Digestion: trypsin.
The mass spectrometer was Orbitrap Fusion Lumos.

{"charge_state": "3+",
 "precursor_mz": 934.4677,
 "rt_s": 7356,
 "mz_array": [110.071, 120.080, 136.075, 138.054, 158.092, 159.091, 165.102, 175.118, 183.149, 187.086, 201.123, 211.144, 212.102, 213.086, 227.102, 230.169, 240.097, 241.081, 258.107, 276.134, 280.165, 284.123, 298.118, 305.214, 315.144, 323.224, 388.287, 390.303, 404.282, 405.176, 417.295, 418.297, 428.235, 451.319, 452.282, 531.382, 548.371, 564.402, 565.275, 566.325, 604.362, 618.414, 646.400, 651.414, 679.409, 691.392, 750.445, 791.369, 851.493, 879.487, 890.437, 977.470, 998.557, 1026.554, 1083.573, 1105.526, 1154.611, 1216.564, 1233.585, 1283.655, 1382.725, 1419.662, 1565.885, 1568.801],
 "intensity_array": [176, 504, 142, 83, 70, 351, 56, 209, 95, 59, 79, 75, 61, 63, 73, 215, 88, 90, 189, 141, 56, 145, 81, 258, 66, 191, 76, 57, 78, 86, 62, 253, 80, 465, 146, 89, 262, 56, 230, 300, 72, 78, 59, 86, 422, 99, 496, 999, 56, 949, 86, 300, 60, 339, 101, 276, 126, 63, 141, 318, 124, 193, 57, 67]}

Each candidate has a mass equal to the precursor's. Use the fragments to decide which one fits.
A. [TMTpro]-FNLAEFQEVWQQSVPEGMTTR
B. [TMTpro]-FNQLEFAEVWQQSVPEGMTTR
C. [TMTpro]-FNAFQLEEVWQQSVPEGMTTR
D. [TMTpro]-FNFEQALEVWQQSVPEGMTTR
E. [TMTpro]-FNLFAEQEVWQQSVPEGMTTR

Which one? A, [TMTpro]-FNLAEFQEVWQQSVPEGMTTR. Counting the matched b and y ions gives 18 for A, 15 for B, 14 for C, 14 for D and 16 for E.

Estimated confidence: 0.99
Interpreted peaks: {"120.080": "Imm-F", "158.092": "y1-NH3", "159.091": "Imm-W", "175.118": "y1", "227.102": "internal PE", "240.097": "internal QE-H2O", "258.107": "internal QE", "276.134": "internal FQ", "284.123": "internal PEG", "305.214": "whole tag", "315.144": "internal WQ", "405.176": "internal EFQ", "452.282": "b1", "565.275": "y5", "566.325": "b2", "651.414": "a3", "679.409": "b3", "750.445": "b4", "791.369": "y7", "851.493": "a5", "879.487": "b5", "890.437": "y8", "977.470": "y9", "998.557": "a6", "1026.554": "b6", "1105.526": "y10", "1154.611": "b7", "1216.564": "y11-NH3", "1233.585": "y11", "1283.655": "b8", "1382.725": "b9", "1419.662": "y12", "1568.801": "b10"}